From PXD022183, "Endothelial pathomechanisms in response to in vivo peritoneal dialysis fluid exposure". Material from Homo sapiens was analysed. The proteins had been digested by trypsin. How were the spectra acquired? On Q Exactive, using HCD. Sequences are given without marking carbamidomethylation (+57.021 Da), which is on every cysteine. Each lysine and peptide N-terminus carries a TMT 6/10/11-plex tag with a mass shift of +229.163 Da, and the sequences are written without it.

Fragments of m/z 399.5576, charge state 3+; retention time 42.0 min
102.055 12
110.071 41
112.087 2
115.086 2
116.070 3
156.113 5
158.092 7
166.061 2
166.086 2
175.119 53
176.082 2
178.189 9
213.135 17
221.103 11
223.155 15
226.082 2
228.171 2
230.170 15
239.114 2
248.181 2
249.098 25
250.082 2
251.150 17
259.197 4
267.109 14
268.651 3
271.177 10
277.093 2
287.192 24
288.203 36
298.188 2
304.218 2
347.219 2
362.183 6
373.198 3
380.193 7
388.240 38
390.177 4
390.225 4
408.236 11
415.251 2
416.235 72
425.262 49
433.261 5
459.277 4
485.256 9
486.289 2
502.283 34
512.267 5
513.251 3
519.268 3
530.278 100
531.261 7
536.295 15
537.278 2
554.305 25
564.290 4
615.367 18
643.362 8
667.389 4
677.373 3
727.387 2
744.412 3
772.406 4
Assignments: 175.119 [y1] | 288.203 [y2] | 425.262 [y3] | 213.135 [y3++] | 554.305 [y4] | 667.389 [y5] | 287.192 [b1] | 416.235 [b2] | 530.278 [b3] | 643.362 [b4] | 772.406 [b5] | 158.092 [y1-NH3] | 271.177 [y2-NH3] | 408.236 [y3-NH3] | 536.295 [y4-H2O] | 537.278 [y4-NH3] | 268.651 [y4-H2O++] | 512.267 [b3-H2O] | 513.251 [b3-NH3] | 259.197 [a1] | 388.240 [a2] | 502.283 [a3] | 615.367 [a4] | 744.412 [a5] | 223.155 [internal HL-CO] | 239.114 [internal EH-CO] | 249.098 [internal EH-H2O] | 251.150 [internal HL] | 267.109 [internal EH] | 362.183 [internal LEH-H2O] | 380.193 [internal LEH] | 102.055 [Imm-E] | 110.071 [Imm-H] | 112.087 [Imm-R-NH3] | 230.170 [tag ion]
Shortlist:
  GENLEHLR [99%]
PTMs: only the fixed ones; Monoisotopic mass: 1195.6512 Da; Precursor error: -0.2 ppm; Matched intensity: 87%; Bonds covered: 7 of 7; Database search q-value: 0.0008; Protein: Vesicle-associated membrane protein 8 (VAMP8, Q9BV40); Location: 38-45; Taxon: Homo sapiens; Precursor neutral mass: 1195.651 Da; Order not fixed by the main ion series: none